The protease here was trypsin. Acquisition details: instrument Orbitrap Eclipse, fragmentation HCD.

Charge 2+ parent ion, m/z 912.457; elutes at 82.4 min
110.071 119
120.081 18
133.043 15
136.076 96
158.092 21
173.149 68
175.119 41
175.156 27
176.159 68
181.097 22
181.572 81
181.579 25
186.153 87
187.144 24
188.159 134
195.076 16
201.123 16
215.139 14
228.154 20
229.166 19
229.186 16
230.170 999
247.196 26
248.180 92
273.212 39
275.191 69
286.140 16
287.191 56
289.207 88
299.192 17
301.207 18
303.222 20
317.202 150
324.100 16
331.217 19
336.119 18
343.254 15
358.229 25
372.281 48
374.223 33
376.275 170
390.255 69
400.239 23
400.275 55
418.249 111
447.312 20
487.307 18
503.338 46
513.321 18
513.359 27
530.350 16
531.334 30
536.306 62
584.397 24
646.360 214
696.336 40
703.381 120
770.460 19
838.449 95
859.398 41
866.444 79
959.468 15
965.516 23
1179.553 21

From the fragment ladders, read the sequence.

The precursor at m/z 912.457, charge 2+, has a neutral mass of 1822.899 Da.

y series, reading in from the C-terminus, initial value water plus a proton (19.018):
y1 376.275: +357.257 = K(+229.16)
y2 536.306: +160.031 = C(+57.02)
y3 696.336: +160.030 = C(+57.02)
y4 859.398: +163.062 = Y
From the final y ion to the whole peptide (MH+): 964.51 = a gap of unknown composition

Reading from the N-terminal end, the b series starts at a proton (1.007):
b1 317.202: +316.195 = S with the terminal +229.16
b2 418.249: +101.047 = T
b3 531.334: +113.085 = L/I
b4 646.360: +115.026 = D
b5 703.381: +57.021 = G
b6 866.444: +163.063 = Y
b7 965.516: +99.072 = V

The matched sequence, (+229.16)-STLDGYVYC(+57.02)C(+57.02)K(+229.16), has a theoretical mass of 1822.900 Da. The steps do not tell L from I, so the letters chosen there are not shown by the ladders.

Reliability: secure, 99%
Ion assignments: imm. C(cam) = 133.04, imm. Y = 136.08, intact tag = 230.17, internal-LDG = 286.14, a1 = 289.21, b1 = 317.20, internal-DGY = 336.12, y1 = 376.28, a2 = 390.26, b2-H2O = 400.24, b2 = 418.25, a3 = 503.34, b3-H2O = 513.32, b3 = 531.33, y2 = 536.31, b4 = 646.36, y3 = 696.34, b5 = 703.38, a6 = 838.45, y4 = 859.40, b6 = 866.44, b7 = 965.52